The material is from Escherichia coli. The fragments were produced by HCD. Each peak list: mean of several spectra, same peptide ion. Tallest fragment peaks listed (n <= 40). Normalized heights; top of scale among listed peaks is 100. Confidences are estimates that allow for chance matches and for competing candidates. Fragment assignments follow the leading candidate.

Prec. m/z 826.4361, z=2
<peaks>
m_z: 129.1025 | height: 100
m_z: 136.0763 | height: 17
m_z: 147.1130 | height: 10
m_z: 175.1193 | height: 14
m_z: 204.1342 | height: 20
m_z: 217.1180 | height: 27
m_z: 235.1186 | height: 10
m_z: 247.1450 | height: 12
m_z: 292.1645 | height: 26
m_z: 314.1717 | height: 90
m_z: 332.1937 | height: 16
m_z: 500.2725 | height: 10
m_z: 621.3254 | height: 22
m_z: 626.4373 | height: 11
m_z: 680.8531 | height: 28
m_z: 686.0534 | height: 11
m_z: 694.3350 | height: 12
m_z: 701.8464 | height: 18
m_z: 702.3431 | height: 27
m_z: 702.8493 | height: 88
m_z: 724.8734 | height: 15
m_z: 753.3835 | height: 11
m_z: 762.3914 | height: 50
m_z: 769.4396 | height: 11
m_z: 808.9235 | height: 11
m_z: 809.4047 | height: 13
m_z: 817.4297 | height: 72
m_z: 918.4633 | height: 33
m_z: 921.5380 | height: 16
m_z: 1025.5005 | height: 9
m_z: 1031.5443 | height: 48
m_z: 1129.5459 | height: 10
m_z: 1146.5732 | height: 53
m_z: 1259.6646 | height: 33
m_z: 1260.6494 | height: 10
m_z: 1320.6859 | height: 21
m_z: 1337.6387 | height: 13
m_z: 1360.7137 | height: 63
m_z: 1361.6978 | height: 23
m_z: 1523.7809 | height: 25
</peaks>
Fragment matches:
129.1025	y1-H2O
136.0763	Y immonium
147.1130	y1
204.1342	y2
292.1645	b2
332.1937	y3
621.3254	b5
680.8531	y12++
724.8734	b12++
753.3835	b13++
762.3914	y13++
817.4297	y7
918.4633	y8
1031.5443	y9
1129.5459	y10-NH3
1146.5732	y10
1259.6646	y11
1260.6494	y11 isotope
1320.6859	b11
1360.7137	y12
1361.6978	y12 isotope
1523.7809	y13
Interpretation: KYTIDLTERAEQGK
Confidence: secure, 99%
Mods: none
Chemical formula: C71H118N20O25
Theoretical neutral mass: 1650.8577 Da
Share of listed intensity explained: 64%
Bonds covered: 10 of 13
From protein: Chaperone protein ClpB (clpB, P63284)
Protein positions: 163-176
Organism: Escherichia coli